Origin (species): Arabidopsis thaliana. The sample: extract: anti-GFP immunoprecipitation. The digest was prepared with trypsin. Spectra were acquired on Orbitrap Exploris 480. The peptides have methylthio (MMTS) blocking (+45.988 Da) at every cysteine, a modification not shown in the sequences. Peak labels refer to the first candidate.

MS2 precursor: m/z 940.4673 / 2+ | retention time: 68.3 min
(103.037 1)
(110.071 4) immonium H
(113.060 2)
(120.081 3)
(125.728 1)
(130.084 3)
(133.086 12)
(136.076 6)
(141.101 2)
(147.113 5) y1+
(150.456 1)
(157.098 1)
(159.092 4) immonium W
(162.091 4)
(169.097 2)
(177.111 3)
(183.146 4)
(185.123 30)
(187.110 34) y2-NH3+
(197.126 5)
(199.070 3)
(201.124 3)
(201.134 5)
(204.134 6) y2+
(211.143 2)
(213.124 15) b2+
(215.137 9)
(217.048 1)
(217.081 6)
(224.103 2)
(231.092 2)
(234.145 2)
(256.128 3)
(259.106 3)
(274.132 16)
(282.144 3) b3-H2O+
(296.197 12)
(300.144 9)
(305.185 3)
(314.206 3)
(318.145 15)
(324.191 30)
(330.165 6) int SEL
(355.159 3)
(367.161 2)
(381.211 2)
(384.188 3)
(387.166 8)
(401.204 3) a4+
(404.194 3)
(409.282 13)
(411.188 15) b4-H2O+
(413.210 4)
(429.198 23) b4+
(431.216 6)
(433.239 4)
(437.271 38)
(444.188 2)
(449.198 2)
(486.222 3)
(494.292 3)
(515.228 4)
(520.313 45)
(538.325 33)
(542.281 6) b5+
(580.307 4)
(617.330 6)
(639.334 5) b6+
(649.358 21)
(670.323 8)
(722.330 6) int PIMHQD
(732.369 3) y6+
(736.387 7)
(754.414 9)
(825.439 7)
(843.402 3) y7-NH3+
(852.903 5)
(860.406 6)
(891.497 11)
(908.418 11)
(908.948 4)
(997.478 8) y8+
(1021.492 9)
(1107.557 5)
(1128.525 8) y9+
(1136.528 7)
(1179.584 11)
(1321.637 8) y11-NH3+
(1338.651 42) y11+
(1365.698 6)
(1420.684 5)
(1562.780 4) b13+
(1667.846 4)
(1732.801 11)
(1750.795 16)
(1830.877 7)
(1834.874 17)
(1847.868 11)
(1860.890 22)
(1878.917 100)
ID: (+26)-SVSELPIMHQDWLNGK
Estimated confidence: likely, 80%
Neutral mass: 1878.920 Da